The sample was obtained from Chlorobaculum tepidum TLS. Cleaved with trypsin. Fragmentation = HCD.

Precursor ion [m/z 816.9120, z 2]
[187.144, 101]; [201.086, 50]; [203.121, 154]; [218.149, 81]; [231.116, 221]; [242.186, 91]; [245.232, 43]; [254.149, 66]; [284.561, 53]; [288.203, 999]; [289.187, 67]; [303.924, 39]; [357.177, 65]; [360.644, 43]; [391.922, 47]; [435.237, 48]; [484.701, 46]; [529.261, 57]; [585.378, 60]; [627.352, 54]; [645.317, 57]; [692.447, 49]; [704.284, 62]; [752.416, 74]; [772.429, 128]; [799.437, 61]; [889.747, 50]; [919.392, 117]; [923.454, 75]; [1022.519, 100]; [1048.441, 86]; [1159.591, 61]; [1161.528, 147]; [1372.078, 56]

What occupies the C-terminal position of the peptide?
Lysine [K].

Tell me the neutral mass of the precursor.
1631.809 Da, obtained as 2 × (m/z − 1.00728).

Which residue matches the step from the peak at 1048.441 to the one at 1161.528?
Peak-to-peak difference 113.087; matches leucine or isoleucine (L/I), residue mass 113.084.

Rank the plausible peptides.
MVLKLEGEDEAEAAK (prob. 99%)

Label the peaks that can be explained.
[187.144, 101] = ?; [201.086, 50] = ?; [203.121, 154] = a2; [218.149, 81] = y2; [231.116, 221] = b2; [242.186, 91] = ?; [245.232, 43] = ?; [254.149, 66] = ?; [284.561, 53] = ?; [288.203, 999] = ?; [289.187, 67] = y3; [303.924, 39] = ?; [357.177, 65] = ?; [360.644, 43] = ?; [391.922, 47] = ?; [435.237, 48] = ?; [484.701, 46] = ?; [529.261, 57] = ?; [585.378, 60] = b5; [627.352, 54] = ?; [645.317, 57] = y12 2+; [692.447, 49] = ?; [704.284, 62] = ?; [752.416, 74] = ?; [772.429, 128] = ?; [799.437, 61] = ?; [889.747, 50] = ?; [919.392, 117] = y9; [923.454, 75] = ?; [1022.519, 100] = ?; [1048.441, 86] = y10; [1159.591, 61] = ?; [1161.528, 147] = y11; [1372.078, 56] = ?

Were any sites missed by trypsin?
The count is 1, after K4.